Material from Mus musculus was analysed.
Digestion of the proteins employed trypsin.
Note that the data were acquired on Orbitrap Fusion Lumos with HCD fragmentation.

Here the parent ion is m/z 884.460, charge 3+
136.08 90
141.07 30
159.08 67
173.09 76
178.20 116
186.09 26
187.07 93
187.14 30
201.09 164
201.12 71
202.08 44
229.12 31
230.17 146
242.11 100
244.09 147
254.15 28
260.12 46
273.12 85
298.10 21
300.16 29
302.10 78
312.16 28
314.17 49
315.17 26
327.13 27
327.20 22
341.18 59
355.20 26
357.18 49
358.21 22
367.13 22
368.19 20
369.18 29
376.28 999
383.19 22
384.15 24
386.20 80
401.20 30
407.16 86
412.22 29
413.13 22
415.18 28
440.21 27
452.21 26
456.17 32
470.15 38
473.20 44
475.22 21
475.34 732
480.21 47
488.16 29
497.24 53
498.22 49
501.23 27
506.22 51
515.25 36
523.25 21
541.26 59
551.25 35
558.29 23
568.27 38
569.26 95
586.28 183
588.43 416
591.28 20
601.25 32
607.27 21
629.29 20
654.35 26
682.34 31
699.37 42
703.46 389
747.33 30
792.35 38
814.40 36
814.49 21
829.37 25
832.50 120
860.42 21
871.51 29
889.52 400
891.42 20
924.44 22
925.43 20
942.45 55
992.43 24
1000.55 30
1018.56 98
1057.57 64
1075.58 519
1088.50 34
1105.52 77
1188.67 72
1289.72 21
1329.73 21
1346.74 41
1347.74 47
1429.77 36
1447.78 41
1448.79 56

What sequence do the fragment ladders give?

The precursor, m/z 884.460 with charge state 3+, has neutral mass 2650.358 Da.

y ladder, starting at 19.018 for water plus a proton, read from the C-terminus:
y1 376.28: +357.26 = K(+229.16)
y2 475.34: +99.06 = V
y3 588.43: +113.09 = L/I
y4 703.46: +115.03 = D
y5 832.50: +129.04 = E
y6 889.52: +57.02 = G
y7 1018.56: +129.04 = E
y8 1075.58: +57.02 = G
y9 1188.67: +113.09 = L/I
y10 1289.72: +101.05 = T
y11 1346.74: +57.02 = G
y12 1447.78: +101.04 = T
Intact peptide (MH+) less the final y ion: 1203.59 = a gap, not read here

Beginning at a proton (1.007), read the b ions from the N-terminus:
b2 201.09: +200.08 = maybe A + E; order not shown
b3 314.17: +113.08 = L/I
b4 401.20: +87.03 = S
b5 515.25: +114.05 = N
b6 586.28: +71.03 = A
b7 699.37: +113.09 = L/I
b8 814.40: +115.03 = D
b9 942.45: +128.05 = Q
b10 1105.52: +163.07 = Y

Across the two ladders, b 1105.52 to the complement of y 1447.78: 99.07 = V

Partial sequence: [200.08 Da]LSNALDQYVTGTLGEGEDLVK(+229.16). Leu and Ile weigh the same, so both are written L.

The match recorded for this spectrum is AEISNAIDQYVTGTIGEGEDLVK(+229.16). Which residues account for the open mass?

200.08 Da is AE, whose residues add up to 200.080.
The whole peptide comes to 2650.354 Da, against 2650.358 measured.

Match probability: 99%
Labelled peaks: immonium Y at 136.08; int(TG-H2O) at 141.07; int(TG) at 159.08; a_2 at 173.09; int(NA) at 186.09; int(GE) at 187.07; b_2 at 201.09; int(IS) at 201.12; int(SN) at 202.08; int(ID) at 229.12; cleaved tag at 230.17; int(TGT-H2O) at 242.11; int(DQ) at 244.09; int(TGT) at 260.12; int(SNA) at 273.12; int(AID) at 300.16; int(GED) at 302.10; b_3 at 314.17; int(ISN) at 315.17; int(IDQ) at 357.18; y_1 at 376.28; b_4-H2O at 383.19; int(ISNA) at 386.20; b_4 at 401.20; int(DQY) at 407.16; int(GEDL) at 415.18; y_2 at 475.34; b_5-H2O at 497.24; b_5-NH3 at 498.22; int(DQYV) at 506.22; b_5 at 515.25; a_6 at 558.29; b_6-H2O at 568.27; b_6-NH3 at 569.26; b_6 at 586.28; y_3 at 588.43; b_7-NH3 at 682.34; b_7 at 699.37; y_4 at 703.46; b_8 at 814.40; y_5-H2O at 814.49; y_5 at 832.50; y_6-H2O at 871.51; y_6 at 889.52; b_9-H2O at 924.44; b_9-NH3 at 925.43; b_9 at 942.45; y_7-H2O at 1000.55; y_7 at 1018.56; y_8-H2O at 1057.57; y_8 at 1075.58; b_10-NH3 at 1088.50; b_10 at 1105.52; y_9 at 1188.67; y_10 at 1289.72; y_11 at 1346.74; y_11 iso1 at 1347.74; y_12-H2O at 1429.77; y_12 at 1447.78; y_12 iso1 at 1448.79